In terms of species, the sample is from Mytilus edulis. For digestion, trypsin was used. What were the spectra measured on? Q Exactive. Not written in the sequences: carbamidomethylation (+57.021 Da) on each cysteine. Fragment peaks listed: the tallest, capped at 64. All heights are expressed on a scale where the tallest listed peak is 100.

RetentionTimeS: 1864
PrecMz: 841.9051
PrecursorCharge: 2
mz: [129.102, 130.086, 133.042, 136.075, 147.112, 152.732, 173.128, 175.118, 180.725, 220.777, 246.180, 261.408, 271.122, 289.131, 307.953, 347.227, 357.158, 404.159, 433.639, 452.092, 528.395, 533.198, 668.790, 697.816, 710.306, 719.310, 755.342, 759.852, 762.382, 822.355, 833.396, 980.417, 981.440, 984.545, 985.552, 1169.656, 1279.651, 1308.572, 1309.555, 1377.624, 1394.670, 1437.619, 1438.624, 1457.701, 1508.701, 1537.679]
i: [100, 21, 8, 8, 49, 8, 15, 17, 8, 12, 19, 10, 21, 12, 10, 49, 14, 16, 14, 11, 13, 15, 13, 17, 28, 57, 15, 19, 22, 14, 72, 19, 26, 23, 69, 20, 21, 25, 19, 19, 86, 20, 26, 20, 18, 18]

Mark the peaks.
[(147.112, "y1"), (246.180, "y2"), (347.227, "y3"), (1279.651, "y10"), (1394.670, "y11"), (289.131, "b2"), (404.159, "b3"), (533.198, "b4"), (980.417, "b7"), (668.790, "b10^2"), (1437.619, "b11"), (719.310, "b11^2"), (129.102, "y1-H2O"), (130.086, "y1-NH3"), (1377.624, "y11-NH3"), (271.122, "b2-H2O"), (710.306, "b11-H2O^2"), (759.852, "b12-H2O^2"), (133.042, "a1"), (833.396, "parent-NH3^2"), (357.158, "int(PCV)"), (136.075, "imm. Y"), (1438.624, "b11+i")]

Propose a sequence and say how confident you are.
1. CKDEQYRPCVTVK - confident

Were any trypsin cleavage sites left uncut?
After K2; 1 in total.

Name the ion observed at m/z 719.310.
The peak at m/z 719.310 is the ion b11^2, which here means the first 11 residues (CKDEQYRPCVT), charge 2+.

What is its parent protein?
Integrin alpha second immunoglobulin-like domain-containing protein (MEDL_62711, A0A8S3UYC4), residues 1063 to 1075.